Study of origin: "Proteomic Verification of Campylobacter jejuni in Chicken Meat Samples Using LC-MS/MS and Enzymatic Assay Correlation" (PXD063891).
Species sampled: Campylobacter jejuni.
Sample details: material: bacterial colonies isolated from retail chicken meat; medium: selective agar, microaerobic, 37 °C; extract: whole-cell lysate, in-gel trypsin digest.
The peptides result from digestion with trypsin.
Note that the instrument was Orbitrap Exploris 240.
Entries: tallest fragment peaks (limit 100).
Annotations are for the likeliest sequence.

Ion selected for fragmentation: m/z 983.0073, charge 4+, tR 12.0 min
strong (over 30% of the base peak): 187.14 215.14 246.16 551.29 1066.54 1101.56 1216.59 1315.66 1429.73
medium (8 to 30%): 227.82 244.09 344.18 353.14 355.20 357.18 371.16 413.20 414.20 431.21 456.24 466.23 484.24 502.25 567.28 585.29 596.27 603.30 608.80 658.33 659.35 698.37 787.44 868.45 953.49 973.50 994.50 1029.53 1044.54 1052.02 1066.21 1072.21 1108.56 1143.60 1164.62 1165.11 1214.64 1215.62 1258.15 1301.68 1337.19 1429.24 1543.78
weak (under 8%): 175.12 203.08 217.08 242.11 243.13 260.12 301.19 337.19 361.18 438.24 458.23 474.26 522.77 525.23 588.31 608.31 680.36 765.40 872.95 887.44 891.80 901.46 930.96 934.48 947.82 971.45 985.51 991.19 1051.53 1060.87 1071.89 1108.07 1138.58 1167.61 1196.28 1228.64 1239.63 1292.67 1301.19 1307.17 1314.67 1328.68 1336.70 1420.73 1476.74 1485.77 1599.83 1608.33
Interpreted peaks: 175.12 is y1, 187.14 is a2, 215.14 is b2, 217.08 is int. ES, 242.11 is int. SAT-H2O, 243.13 is int. LE, 244.09 is int. QD, 246.16 is y2, 260.12 is int. SAT, 344.18 is b3, 357.18 is int. IQD, 361.18 is y3, 413.20 is b4-H2O, 414.20 is int. QDLG, 431.21 is b4, 458.23 is int. TIQD, 474.26 is a5, 484.24 is b5-H2O, 502.25 is b5, 522.77 is y10²⁺, 551.29 is y11²⁺, 585.29 is b6-H2O, 588.31 is y5, 603.30 is b6, 608.31 is y12²⁺, 659.35 is y6, 698.37 is b7-H2O, 787.44 is y7, 973.50 is y9, 985.51 is y19-NH3²⁺, 1044.54 is y10, 1051.53 is y20²⁺, 1071.89 is y31³⁺, 1101.56 is y11, 1108.07 is y21²⁺, 1164.62 is y22²⁺, 1215.62 is y12, 1228.64 is b36³⁺, 1239.63 is b12-H2O, 1292.67 is y25-NH3²⁺, 1301.19 is y25²⁺, 1314.67 is y13, 1328.68 is b13, 1336.70 is y26²⁺, 1420.73 is y28-NH3²⁺, 1429.24 is y28²⁺, 1485.77 is y29²⁺
First choice: TLESATIQDLGQASSVIIDKDNTTIVNGAGEKANIDAR (confidence 0.99)
Mods: none
Monoisotopic mass: 3928.0025 Da
Cleavages seen: 24 of 37
Stretches of unproven order: T1-L2, Q8-D9, G11-Q12, S14-V16, D19-I25, G30-E31, N34-I35